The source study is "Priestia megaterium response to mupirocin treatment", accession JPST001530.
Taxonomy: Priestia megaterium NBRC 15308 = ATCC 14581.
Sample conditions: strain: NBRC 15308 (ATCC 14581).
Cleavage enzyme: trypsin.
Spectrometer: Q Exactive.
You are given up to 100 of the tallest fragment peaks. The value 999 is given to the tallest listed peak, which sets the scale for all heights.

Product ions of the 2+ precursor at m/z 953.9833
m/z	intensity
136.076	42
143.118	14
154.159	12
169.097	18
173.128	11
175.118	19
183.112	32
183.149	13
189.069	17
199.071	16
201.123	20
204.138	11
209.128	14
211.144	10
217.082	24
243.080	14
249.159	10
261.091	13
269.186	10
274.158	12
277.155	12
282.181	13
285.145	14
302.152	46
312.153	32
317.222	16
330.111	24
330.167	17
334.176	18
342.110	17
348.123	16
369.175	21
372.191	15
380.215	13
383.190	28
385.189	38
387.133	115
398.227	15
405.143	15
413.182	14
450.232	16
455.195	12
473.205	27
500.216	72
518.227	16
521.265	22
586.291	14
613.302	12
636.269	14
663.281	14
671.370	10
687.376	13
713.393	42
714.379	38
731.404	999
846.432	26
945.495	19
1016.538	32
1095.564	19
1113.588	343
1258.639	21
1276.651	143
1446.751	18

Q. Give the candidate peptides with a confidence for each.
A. LSEMGIYPAVDPLASTSR
Est. probability: 99%
Runners-up: none

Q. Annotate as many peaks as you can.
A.
  731.404 y7
  1113.588 y11
  1276.651 y12
  500.216 b5-H2O
  302.152 internal-MGI
  713.393 y7-H2O
  136.076 Imm-Y
  714.379 y7-NH3
  312.153 b3-H2O
  183.112 b2-H2O
  1016.538 y10
  383.190 internal-PAVD
  846.432 y8
  217.082 internal-SE
  330.111 internal-SEM-H2O
  521.265 y5
  1258.639 y12-H2O
  201.123 b2
  945.495 y9
  175.118 y1
  334.176 internal-GIY
  169.097 internal-PA
  1446.751 y14
  189.069 internal-MG
  330.167 b3
  518.227 b5
  348.123 internal-SEM
  199.071 internal-SE-H2O
  450.232 y4
  405.143 internal-SEMG
  243.080 internal-EM-H2O
  183.149 internal-PL-CO
  282.181 internal-PLA
  261.091 internal-EM
  613.302 b6-H2O
  277.155 internal-IY
  173.128 a2
  211.144 internal-PL
  249.159 internal-IY-CO

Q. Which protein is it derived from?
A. ATP synthase subunit beta (atpD, A0A0B6ASD8), residues 335 to 352.

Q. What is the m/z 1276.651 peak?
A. At m/z 1276.651 the ion is y12, which denotes the last 12 residues (YPAVDPLASTSR), charge 1+.

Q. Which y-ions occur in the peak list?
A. y1, y4, y5, y7, y8, y9, y10, y11, y12 and y14.

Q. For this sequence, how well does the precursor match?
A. The computed m/z is 953.9826; the error is therefore +0.8 ppm.